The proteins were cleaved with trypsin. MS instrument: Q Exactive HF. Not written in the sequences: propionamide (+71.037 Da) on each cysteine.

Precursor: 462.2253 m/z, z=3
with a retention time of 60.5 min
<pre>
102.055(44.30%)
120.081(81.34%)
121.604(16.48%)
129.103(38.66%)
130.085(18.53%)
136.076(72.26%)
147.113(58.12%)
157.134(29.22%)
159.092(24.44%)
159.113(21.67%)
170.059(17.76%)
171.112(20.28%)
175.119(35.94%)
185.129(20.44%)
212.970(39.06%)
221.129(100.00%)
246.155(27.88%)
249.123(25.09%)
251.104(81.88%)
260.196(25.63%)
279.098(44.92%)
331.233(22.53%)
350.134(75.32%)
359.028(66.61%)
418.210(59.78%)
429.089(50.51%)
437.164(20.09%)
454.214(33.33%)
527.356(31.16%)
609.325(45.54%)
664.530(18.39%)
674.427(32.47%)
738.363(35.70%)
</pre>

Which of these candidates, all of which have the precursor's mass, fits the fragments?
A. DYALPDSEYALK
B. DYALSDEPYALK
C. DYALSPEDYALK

Best fit: C
b and y ions matched: 5 for A, 6 for B and 8 for C.

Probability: 99%
Labelled peaks: a2 at 251.104, b3 at 350.134, Imm-Y at 136.076, y7^2+ at 418.210, y1 at 147.113, y5 at 609.325, b2 at 279.098, Imm-E at 102.055, y1-H2O at 129.103, y6 at 738.363, int(AL-CO) at 157.134, y2 at 260.196, y3 at 331.233, int(AL) at 185.129, y1-NH3 at 130.085